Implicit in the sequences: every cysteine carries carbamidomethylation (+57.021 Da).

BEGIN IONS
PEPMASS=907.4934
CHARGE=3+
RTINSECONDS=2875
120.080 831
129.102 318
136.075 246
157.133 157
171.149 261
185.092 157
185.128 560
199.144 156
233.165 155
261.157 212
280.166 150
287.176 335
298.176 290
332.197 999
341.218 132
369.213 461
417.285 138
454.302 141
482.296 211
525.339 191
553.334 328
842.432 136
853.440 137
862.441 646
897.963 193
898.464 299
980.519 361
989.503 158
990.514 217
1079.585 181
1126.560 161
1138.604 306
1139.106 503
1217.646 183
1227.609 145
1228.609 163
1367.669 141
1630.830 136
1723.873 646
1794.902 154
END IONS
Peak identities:
y8	842.432
y9	989.503
y10	1126.560
y11	1227.609
y16	1723.873
y16(2+)	862.441
y17	1794.902
y17(2+)	897.963
y22(2+)	1138.604
b2	185.128
b3	332.197
y1-18	129.102
y16-18(2+)	853.440
a2	157.133
PS internal	185.092
FL-28 internal	233.165
FL internal	261.157
LPS-18 internal	280.166
LPS internal	298.176
PSLA internal	369.213
PSLAL internal	482.296
PSLALA internal	553.334
imm F	120.080
y17(2+) M+1	898.464
y22(2+) M+1	1139.106
y11 M+1	1228.609
Candidate: LAFLPSLALAPQGTITHFGSHVE(me)ATK, very low

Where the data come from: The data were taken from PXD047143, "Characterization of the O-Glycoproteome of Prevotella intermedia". Sample species: Prevotella intermedia ATCC 25611 = DSM 20706. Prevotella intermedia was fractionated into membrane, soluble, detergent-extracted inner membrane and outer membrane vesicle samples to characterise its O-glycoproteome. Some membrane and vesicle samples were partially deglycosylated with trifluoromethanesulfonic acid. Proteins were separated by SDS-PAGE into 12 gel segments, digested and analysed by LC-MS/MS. Sample details: strain: ATCC 25611. Peptides were produced with trypsin as the protease. Acquisition was done on Orbitrap Fusion Lumos.